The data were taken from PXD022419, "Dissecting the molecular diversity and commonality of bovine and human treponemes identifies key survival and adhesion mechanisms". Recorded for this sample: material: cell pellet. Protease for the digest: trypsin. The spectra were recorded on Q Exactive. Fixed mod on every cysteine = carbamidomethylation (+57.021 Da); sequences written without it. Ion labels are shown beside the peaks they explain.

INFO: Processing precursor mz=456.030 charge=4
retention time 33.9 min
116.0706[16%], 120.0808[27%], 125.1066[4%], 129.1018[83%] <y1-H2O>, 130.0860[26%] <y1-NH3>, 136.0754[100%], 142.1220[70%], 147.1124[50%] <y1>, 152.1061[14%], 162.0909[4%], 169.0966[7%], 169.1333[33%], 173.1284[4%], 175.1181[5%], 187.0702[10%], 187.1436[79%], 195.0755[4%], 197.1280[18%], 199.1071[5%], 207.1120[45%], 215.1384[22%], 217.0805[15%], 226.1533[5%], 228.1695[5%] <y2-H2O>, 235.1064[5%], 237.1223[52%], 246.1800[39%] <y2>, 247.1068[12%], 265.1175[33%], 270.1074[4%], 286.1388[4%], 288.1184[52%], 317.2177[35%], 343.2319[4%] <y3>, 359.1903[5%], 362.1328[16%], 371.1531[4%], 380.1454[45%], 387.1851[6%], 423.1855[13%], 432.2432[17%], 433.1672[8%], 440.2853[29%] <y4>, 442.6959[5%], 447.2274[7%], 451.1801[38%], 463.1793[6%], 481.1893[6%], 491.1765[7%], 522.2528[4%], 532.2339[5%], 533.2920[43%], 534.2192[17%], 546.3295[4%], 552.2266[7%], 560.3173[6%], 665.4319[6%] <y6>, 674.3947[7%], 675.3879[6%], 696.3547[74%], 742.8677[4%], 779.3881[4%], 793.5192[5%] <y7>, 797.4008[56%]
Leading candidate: [-17.0265]-QEPVKPAVPVKPKPPVK
Conf.: 0.90
Modifications: cyclisation to pyroglutamate on the N-terminus | Cleavages seen: 6 of 16 | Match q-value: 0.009 | Measured neutral mass: 1820.091 Da
Probably mixed in: ITYTDAVK, 2+, precursor 455.75. Ions: b2 215.1384, y3 317.2177, y4 432.2432, y5 533.2920, y6 696.3547, y7 797.4008